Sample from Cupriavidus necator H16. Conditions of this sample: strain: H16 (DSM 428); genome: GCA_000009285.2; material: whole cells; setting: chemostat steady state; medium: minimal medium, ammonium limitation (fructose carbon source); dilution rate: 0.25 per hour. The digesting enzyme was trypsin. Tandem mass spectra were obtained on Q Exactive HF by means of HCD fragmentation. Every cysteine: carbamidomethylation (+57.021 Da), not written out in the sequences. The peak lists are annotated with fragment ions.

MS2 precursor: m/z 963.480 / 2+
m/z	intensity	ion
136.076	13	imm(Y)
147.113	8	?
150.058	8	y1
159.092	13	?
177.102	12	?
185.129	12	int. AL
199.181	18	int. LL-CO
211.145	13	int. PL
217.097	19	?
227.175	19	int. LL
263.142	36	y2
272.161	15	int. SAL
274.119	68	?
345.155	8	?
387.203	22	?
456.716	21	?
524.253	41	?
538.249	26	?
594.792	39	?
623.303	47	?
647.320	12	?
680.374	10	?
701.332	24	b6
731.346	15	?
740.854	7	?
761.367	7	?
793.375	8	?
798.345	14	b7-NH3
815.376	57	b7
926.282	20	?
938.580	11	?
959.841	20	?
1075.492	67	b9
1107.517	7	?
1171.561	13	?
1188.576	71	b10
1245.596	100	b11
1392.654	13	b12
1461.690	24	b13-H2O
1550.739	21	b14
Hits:
#1 FPDPLMNPYLGFSALLM: 65%
#2 PFDPLMNPYLGFSALLM: 30%